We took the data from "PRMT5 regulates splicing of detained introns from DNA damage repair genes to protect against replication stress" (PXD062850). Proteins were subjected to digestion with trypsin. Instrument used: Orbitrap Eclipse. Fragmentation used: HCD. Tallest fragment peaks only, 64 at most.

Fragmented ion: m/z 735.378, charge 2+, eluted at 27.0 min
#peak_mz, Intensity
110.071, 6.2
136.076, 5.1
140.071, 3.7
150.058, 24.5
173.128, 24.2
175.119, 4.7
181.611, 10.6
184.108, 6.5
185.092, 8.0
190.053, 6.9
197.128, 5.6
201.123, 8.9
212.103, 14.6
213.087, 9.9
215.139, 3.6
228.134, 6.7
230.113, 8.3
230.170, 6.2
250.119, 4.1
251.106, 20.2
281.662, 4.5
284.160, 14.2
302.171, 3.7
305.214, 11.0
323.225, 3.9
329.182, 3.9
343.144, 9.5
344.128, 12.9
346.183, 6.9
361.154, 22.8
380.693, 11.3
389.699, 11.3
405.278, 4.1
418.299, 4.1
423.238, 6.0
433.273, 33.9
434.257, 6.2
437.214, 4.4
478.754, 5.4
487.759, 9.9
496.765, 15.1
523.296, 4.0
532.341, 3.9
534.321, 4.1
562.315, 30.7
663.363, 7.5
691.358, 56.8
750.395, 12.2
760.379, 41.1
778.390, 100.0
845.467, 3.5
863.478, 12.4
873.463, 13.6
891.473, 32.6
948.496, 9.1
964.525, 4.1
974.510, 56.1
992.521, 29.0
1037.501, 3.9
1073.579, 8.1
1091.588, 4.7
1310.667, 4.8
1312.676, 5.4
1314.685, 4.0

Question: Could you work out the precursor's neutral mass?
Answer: The expression (m/z − 1.00728) × 2 evaluates to 1468.741 Da.

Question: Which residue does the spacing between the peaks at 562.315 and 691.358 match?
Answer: The gap comes to 129.043. The residue that fits is glutamate (E), residue mass 129.043.

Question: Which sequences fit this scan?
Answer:
1. (tmtpro)-QEESITVQTM: high

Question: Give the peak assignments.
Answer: y1+ = 150.06 | internal-SI-CO = 173.13 | internal-IT-H2O = 197.13 | internal-SI = 201.12 | internal-QT-H2O = 212.10 | internal-IT = 215.14 | internal-VQ = 228.13 | internal-QT = 230.11 | y2+ = 251.11 | internal-SIT-H2O = 284.16 | internal-SIT = 302.17 | intact tag = 305.21 | internal-TVQ = 329.18 | y3-H2O+ = 361.15 | a1+ = 405.28 | b1+ = 433.27 | a2+ = 534.32 | b2+ = 562.32 | a3+ = 663.36 | b3+ = 691.36 | a4+ = 750.40 | b4-H2O+ = 760.38 | b4+ = 778.39 | a5+ = 863.48 | b5-H2O+ = 873.46 | b5+ = 891.47 | a6+ = 964.53 | b6-H2O+ = 974.51 | b6+ = 992.52 | b7-H2O+ = 1073.58 | b7+ = 1091.59

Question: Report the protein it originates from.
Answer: Secernin-1 (SCRN1, Q12765), residues 245 to 254.